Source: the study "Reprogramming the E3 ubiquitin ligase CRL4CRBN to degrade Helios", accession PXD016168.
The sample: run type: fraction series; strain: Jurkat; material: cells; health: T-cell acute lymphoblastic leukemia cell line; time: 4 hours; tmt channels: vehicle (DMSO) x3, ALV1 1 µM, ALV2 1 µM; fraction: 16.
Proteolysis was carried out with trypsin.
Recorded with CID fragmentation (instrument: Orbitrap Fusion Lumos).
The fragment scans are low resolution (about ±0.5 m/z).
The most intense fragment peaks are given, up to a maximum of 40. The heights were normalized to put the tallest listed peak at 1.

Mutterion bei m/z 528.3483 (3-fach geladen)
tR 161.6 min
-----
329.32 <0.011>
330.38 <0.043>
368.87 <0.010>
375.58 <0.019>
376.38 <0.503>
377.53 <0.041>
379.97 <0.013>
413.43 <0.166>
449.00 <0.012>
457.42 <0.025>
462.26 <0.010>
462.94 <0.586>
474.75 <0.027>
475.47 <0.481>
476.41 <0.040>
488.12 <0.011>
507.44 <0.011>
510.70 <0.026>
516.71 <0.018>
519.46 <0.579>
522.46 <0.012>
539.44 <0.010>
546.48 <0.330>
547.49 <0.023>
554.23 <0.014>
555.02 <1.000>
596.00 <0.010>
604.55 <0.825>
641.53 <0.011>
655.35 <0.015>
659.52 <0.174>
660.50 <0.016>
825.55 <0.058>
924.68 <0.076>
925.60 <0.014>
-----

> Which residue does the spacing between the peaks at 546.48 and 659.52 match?
Measured gap 113.04 versus residue mass 113.08: a match to leucine or isoleucine (L/I).

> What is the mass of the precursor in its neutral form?
In daltons, 1582.023, from (m/z − 1.00728) × 3.

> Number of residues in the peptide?
11 residues long.

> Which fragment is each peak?
376.38 y(1) +K(tmt)
475.47 y(2) +V
546.48 y(3) +A
659.52 y(4) +L
330.38 y(4)²⁺
825.55 b(6)
413.43 b(6)²⁺
924.68 b(7) +V
462.94 b(7)²⁺
519.46 b(8)²⁺ +L
555.02 b(9)²⁺ +A
604.55 b(10)²⁺ +V
457.42 y(2)-H2O
377.53 y(1) M+1
476.41 y(2) M+1
547.49 y(3) M+1
660.50 y(4) M+1
925.60 b(7) M+1

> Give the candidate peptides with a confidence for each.
(tmt)-VPLTNAVLAVK(tmt) (prob. 99%)

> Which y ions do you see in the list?
y1, y2, y3 and y4.

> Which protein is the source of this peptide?
Dynamin-binding protein (DNMBP, Q6XZF7), residues 948 to 958.

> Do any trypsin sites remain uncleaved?
No missed sites.